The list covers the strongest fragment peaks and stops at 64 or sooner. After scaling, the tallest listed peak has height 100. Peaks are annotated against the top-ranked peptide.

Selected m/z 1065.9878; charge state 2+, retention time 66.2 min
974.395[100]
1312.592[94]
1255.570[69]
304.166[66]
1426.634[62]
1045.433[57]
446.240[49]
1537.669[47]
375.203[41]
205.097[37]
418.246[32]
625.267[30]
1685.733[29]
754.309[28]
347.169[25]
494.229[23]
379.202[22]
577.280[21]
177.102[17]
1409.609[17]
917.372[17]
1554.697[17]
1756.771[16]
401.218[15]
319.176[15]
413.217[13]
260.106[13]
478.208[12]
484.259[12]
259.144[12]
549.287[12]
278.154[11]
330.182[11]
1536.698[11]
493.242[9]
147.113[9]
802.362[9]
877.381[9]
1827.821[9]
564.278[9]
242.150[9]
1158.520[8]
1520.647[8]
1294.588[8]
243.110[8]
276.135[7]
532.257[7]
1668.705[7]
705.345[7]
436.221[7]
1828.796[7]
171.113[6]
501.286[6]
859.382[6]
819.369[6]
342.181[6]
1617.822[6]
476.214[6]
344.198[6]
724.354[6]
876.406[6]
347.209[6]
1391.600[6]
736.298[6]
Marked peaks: 147.113 y1, 278.154 y2, 379.202 y3, 494.229 y4, 625.267 y5, 754.309 y6, 917.372 y7, 974.395 y8, 1045.433 y9, 1158.520 y10, 1255.570 y11, 1312.592 y12, 1426.634 y13, 1554.697 y14, 1685.733 y15, 1756.771 y16, 1827.821 y17, 205.097 b2, 304.166 b3, 375.203 b4, 446.240 b5, 577.280 b6, 705.345 b7, 876.406 b9, 476.214 y4-H2O, 736.298 y6-H2O, 1294.588 y12-H2O, 1409.609 y13-NH3, 1537.669 y14-NH3, 1668.705 y15-NH3, 802.362 b8-NH3, 859.382 b9-NH3, 177.102 a2, 347.209 a4, 418.246 a5, 549.287 a6, 171.113 VA internal, 242.150 VAA internal, 243.110 QN internal, 260.106 MQ internal
Sequence: GFVAAMQNGPLAGYEMDTMK - 99%
Elemental formula: C92H143N23O29S3; Theoretical neutral mass: 2129.9584 Da; Precursor error: +1.2 ppm; Bond coverage: 18 of 19; Measured neutral mass: 2129.961 Da; Order not shown by the fragments: G1-F2

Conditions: This sample is of Maribacter sp. MAR_2009_72 origin. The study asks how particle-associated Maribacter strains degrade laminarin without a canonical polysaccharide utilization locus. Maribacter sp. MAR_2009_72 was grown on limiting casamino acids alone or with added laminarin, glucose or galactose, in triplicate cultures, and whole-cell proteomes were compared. The protein sample was treated with trypsin for digestion. Mass spectrometer Q Exactive HF, fragmentation HCD.